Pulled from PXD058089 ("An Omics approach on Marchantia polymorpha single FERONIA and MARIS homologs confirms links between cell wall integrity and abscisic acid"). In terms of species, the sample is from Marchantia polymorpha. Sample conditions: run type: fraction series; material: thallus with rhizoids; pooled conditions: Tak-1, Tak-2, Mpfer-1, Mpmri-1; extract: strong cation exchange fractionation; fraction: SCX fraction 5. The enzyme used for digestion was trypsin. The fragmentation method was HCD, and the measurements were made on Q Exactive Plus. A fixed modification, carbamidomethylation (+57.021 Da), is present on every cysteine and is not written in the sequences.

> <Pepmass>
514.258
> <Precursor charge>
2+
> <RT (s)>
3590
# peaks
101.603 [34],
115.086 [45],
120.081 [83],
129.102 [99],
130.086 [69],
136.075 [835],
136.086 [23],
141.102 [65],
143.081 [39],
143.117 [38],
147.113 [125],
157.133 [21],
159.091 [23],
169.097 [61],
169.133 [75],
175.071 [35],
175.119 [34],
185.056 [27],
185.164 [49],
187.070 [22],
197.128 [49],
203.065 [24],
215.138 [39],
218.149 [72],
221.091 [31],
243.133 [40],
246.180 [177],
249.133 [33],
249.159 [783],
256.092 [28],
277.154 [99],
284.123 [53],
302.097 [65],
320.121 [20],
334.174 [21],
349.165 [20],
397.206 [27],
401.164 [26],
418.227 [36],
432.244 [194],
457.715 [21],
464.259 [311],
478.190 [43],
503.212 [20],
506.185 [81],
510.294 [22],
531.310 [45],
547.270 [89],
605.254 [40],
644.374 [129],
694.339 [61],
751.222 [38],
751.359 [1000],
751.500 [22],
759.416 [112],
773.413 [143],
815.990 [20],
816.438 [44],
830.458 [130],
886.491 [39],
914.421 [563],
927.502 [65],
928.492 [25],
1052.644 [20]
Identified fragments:
  147.113 y1 +K
  246.180 y2 +V
  432.244 y4 +GE
  547.270 y5 +D
  694.339 y6 +F
  751.359 y7 +G
  914.421 y8 +Y
  457.715 y8^2
  277.154 b2 +IY
  334.174 b3 +G
  129.102 y1-H2O
  130.086 y1-NH3
  249.159 a2
  187.070 internal GE
  221.091 internal YG
  302.097 internal DGE
  320.121 internal GFD
  401.164 internal DGEV
  120.081 imm. F
  136.075 imm. Y
Match: IYGFDGEVK
Chance of being right: 0.99
Modifications: none
Molecular formula: C48H70N10O15
Bonds covered: 7 of 8
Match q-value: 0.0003
Protein: Serine/threonine-protein phosphatase 5 (AXG93_1040s1220, A0A176VES9)
Taxon: Marchantia polymorpha